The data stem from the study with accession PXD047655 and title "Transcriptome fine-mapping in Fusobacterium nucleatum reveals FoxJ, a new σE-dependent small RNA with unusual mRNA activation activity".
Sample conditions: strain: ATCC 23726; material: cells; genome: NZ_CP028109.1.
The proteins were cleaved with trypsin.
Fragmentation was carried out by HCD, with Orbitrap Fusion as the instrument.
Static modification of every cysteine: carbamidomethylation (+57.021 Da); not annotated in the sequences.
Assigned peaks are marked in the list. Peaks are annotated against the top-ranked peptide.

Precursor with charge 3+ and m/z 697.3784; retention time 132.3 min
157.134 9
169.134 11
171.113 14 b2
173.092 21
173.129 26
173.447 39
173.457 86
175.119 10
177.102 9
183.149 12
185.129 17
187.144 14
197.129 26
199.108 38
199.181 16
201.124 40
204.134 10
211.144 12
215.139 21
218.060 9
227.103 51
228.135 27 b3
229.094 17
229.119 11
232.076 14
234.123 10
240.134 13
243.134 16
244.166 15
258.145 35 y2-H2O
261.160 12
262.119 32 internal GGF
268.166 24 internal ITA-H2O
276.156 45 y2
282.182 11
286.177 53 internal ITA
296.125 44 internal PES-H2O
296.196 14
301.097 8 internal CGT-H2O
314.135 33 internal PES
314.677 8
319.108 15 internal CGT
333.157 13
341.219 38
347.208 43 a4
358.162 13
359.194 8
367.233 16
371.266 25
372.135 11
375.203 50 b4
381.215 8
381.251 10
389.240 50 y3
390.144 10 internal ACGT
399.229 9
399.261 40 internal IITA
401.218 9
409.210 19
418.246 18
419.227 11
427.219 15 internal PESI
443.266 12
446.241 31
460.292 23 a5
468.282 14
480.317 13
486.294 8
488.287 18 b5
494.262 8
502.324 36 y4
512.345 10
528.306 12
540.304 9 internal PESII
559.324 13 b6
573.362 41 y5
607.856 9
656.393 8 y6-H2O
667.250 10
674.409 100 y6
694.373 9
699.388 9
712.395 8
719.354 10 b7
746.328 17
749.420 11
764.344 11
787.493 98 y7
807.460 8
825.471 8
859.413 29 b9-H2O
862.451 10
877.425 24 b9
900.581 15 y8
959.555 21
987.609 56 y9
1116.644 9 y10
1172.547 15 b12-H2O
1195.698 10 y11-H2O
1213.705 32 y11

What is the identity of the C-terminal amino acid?
The residue is lysine (K).

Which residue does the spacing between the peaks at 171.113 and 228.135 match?
Gap 57.022: glycine (G), residue mass 57.021.

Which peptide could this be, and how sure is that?
IGGFIACGTPESIITALIEK
Confidence in the match: 99%

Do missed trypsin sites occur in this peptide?
It has none.

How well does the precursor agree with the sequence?
Calculation gives m/z 697.3783, hence an error of +0.2 ppm.

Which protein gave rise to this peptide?
3-oxoacid CoA-transferase, A subunit (ctfA, D5RCS0), residues 23 to 42.

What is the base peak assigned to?
m/z 674.409 corresponds to y6, i.e. the last 6 residues (TALIEK), charge 1+.